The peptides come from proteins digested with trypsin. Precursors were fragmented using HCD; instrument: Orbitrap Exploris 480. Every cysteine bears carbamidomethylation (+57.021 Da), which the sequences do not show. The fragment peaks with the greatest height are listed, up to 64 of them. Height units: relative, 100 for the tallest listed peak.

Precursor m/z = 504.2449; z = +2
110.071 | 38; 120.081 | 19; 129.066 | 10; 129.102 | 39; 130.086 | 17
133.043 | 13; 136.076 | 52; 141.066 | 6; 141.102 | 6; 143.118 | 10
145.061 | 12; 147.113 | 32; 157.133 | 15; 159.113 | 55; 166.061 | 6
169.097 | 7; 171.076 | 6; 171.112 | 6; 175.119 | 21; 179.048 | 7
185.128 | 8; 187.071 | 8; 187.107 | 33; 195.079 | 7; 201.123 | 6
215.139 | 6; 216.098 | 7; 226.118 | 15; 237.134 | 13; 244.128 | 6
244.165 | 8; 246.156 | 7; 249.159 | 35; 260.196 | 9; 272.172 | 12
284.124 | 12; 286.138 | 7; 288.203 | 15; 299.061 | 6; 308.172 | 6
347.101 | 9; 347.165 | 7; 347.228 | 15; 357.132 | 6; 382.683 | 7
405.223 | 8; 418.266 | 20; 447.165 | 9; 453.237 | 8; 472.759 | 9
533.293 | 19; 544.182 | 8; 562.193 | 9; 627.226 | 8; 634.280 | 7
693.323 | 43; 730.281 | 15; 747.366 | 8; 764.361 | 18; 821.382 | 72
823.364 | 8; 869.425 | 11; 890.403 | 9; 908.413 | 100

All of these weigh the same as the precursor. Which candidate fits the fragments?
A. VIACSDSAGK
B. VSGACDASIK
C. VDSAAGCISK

Candidate B: VSGACDASIK. Compare the matched b and y ions: 2 for A, 13 for B and 3 for C.

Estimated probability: 99%
Matched peaks: 129.066 = int(GA); 129.102 = y_1-H2O; 130.086 = y_1-NH3; 133.043 = immonium C(cam); 145.061 = int(SG); 147.113 = y_1; 159.113 = a_2; 169.097 = b_2-H2O; 187.071 = int(DA); 187.107 = b_2; 201.123 = int(SI); 216.098 = int(SGA); 226.118 = b_3-H2O; 244.128 = b_3; 260.196 = y_2; 347.101 = int(ACD); 347.165 = y_6^2; 347.228 = y_3; 382.683 = y_7^2; 418.266 = y_4; 533.293 = y_5; 693.323 = y_6; 730.281 = b_8-H2O; 764.361 = y_7; 821.382 = y_8; 890.403 = y_9-H2O; 908.413 = y_9